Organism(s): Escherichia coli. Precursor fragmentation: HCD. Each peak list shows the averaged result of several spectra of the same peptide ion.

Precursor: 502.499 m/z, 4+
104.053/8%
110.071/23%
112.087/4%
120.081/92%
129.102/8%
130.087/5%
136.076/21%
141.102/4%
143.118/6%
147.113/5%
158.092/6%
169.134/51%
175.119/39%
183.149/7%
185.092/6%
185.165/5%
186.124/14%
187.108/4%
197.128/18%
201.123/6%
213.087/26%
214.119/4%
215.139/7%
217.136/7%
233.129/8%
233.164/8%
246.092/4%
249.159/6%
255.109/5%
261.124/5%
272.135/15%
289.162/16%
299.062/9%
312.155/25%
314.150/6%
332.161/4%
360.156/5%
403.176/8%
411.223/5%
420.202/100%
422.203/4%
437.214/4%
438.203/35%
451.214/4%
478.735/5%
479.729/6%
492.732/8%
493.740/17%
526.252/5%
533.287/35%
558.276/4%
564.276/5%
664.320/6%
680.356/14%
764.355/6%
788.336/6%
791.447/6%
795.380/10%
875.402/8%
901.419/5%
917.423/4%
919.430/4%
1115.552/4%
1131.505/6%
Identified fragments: y3 = 420.202, imm(F) = 120.081, a2 = 169.134, y1 = 175.119, y7-NH3^2 = 438.203, y4 = 533.287, internal-PD = 213.087, b3 = 312.155, imm(H) = 110.071, b2 = 197.128, y2 = 289.162, y2-NH3 = 272.135, y5 = 680.356, y6 = 795.380, y3-NH3 = 403.176, b9-H2O^2 = 492.732, imm(M) = 104.053, y7-NH3 = 875.402, internal-TL = 215.139, y1-NH3 = 158.092, b12^2 = 664.320, internal-PD-CO = 185.092, b7 = 764.355, internal-PDF = 360.156, b8 = 901.419, b5 = 526.252, b4 = 411.223, b10^2 = 558.276, b8^2 = 451.214, imm(R-NH3) = 112.087, b10 = 1115.552, internal-MN = 246.092
Sequence: PVDVN[Deamidated]THHTLPDFIMNR, probability 0.99
Modifications: deamidation on N5
Molecular formula: C88H135N25O27S
Theoretical neutral mass: 2005.9680 Da
Explained intensity: 74%
Source protein: Aconitate hydratase B (acnB, P36683)
Stretches of unproven order: P1-V2, T6-H7, T9-L10